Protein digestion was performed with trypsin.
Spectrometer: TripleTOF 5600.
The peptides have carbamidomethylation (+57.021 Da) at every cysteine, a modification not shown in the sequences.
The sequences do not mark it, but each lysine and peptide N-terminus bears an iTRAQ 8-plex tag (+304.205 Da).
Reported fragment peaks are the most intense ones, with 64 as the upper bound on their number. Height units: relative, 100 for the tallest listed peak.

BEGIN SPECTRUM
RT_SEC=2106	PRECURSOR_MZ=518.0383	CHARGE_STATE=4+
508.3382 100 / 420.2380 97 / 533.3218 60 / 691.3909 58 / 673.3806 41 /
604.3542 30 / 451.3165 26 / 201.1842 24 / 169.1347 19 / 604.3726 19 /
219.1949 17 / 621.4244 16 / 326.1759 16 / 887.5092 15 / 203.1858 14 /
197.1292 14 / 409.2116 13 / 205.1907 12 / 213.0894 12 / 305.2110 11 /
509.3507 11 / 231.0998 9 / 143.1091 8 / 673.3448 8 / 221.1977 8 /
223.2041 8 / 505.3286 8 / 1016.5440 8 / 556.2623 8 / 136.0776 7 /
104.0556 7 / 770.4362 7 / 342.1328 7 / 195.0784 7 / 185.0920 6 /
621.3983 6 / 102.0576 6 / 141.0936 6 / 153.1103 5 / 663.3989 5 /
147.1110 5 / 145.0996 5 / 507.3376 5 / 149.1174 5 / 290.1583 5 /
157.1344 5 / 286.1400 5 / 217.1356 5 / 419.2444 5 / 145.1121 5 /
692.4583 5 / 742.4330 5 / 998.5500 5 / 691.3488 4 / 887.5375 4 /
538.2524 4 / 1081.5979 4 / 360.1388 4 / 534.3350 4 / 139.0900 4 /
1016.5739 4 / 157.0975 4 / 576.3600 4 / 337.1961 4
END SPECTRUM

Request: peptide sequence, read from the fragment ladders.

The 4+ precursor at m/z 518.0383 corresponds to a neutral mass of 2068.124 Da.

The y series goes from the C-terminus, and its starting value is water plus a proton (19.018):
y1 451.3165: +432.2987 = K(+304.21)
y2 508.3382: +57.0217 = G
y3 621.4244: +113.0862 = L/I
y4 692.4583: +71.0339 = A
MH+ minus the last y ion: 1376.67 = residues not identified by this step

For the b series, read from the N-terminus and start from a proton (1.007):
b1 420.2380: +419.2307 = D with the terminal +304.21
b2 533.3218: +113.0838 = L/I
b3 604.3542: +71.0324 = A
b4 691.3909: +87.0367 = S
b6 887.5092: +196.1183 = a gap (could be P + V, in either order)
b7 1016.5440: +129.0348 = E

Across the two ladders, b 1016.5440 to the complement of y 692.4583: 361.14 = residues not identified by this step

That gives DLAS{196.1183}E{361.14}ALGK; these steps do not settle the rest. L stands for leucine or isoleucine, which have the same mass.

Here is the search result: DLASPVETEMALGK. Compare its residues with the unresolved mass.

196.1183 Da is PV, whose residues add up to 196.121.
361.14 Da is TEM, whose residues add up to 361.131.
Its calculated mass is 2068.134 Da, and the precursor gives 2068.124.

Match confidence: 0.99
Labelled peaks: {"508.34": "y2", "420.24": "b1", "533.32": "b2", "691.39": "b4", "673.38": "b4-H2O", "604.35": "b3", "451.32": "y1", "169.13": "int. PV-CO", "621.42": "y3", "887.51": "b6", "197.13": "int. PV", "305.21": "tag ion", "505.33": "a2", "1016.54": "b7", "556.26": "int. PVETE", "770.44": "b5-H2O", "185.09": "int. SP", "663.40": "a4", "692.46": "y4", "998.55": "b7-H2O", "360.14": "int. ETE", "157.10": "int. SP-CO", "576.36": "a3"}